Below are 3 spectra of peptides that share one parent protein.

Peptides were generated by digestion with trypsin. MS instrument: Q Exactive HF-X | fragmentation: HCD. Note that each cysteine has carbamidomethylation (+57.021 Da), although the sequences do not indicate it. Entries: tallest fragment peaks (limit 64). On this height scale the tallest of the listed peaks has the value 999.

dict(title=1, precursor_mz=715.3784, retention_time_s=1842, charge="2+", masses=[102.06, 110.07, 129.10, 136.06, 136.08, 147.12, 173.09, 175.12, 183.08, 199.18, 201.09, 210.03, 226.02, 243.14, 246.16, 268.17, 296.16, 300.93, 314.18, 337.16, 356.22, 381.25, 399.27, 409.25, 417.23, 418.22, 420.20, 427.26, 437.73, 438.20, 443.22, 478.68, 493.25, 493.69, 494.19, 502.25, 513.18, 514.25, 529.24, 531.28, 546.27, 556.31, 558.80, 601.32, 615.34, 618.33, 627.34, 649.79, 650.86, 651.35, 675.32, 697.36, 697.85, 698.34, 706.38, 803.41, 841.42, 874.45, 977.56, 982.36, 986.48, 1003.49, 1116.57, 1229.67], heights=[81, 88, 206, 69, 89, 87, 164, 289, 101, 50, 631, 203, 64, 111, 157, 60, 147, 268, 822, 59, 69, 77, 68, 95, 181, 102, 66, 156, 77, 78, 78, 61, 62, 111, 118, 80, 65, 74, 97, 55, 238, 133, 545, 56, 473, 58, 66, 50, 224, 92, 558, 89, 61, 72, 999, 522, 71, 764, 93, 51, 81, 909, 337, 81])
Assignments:
mz,ion
102.06,a1
173.09,a2
175.12,y1
183.08,b2-H2O
201.09,b2
243.14,int LE
296.16,b3-H2O
314.18,b3
356.22,int LLE
399.27,a4
409.25,b4-H2O
417.23,y3
427.26,b4
437.73,y7^2
493.25,y8-H2O^2
502.25,y8^2
529.24,y4-NH3
546.27,y4
556.31,b5
558.80,y9^2
615.34,y10^2
627.34,b6
650.86,y11^2
675.32,y5
706.38,parent-H2O^2
803.41,y6
874.45,y7
1003.49,y8
1116.57,y9
1229.67,y10
Proposed peptides:
#1 EALLEAKEENQR (confidence 99%)

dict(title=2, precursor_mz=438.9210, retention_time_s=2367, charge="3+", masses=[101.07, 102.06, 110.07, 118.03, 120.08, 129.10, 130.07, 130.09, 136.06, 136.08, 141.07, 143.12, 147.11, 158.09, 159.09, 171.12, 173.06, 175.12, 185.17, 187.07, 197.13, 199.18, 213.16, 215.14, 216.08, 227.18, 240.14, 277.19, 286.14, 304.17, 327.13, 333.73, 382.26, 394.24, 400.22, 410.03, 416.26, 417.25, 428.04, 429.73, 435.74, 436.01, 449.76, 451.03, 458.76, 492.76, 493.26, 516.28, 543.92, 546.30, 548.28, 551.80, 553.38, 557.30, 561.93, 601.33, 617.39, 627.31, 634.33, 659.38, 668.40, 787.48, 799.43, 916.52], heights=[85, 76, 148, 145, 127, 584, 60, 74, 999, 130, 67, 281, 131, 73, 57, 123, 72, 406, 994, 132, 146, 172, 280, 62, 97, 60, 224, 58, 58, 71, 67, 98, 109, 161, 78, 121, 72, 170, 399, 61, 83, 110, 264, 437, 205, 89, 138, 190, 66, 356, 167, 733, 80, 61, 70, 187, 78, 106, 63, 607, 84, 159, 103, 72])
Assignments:
mz,ion
102.06,imm(E)
143.12,int VA-CO
158.09,y1-NH3
171.12,int VA
175.12,y1
185.17,a2
187.07,int AD
213.16,b2
286.14,int VAD
304.17,y2
394.24,y6^2
400.22,y3-NH3
417.25,y3
449.76,y7-H2O^2
458.76,y7^2
516.28,y8^2
546.30,y4
551.80,y9^2
601.33,y10^2
659.38,y5
787.48,y6
916.52,y7
Proposed peptides:
#1 LVADEKLELER (confidence 99%)

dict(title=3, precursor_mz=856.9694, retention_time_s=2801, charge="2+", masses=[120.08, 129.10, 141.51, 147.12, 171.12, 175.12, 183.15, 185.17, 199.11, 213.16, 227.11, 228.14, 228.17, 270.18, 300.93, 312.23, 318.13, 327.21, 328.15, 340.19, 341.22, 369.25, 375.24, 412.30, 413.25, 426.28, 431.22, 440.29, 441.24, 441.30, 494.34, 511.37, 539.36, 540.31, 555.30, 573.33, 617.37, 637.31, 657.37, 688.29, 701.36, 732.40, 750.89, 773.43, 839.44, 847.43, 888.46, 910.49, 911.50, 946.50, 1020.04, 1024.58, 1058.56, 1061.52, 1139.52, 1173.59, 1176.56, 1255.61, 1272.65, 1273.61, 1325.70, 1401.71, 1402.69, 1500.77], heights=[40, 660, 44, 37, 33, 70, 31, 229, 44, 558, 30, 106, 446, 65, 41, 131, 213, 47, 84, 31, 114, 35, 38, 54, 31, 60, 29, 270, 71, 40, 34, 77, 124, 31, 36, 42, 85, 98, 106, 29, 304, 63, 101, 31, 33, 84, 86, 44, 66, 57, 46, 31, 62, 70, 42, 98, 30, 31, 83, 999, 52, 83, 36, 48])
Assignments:
mz,ion
175.12,y1
185.17,a2
213.16,b2
228.17,int VK
312.23,b3
375.24,y3
617.37,y5
637.31,y11^2
701.36,y12^2
732.40,y6
750.89,y13^2
847.43,y7
946.50,y8
1061.52,y9
1176.56,y10
1255.61,y11-H2O
1273.61,y11
1401.71,y12
1500.77,y13
Proposed peptides:
#1 VIVKPDDVDDLESIR (confidence 99%)

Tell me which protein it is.
Ribonuclease Y (rny, A0A1D2LR56, Brochothrix thermosphacta).

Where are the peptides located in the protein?
EALLEAKEENQR (57-68), LVADEKLELER (136-146), VIVKPDDVDDLESIR (472-486).

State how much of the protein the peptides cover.
A total of 38 of 520 residues (7%).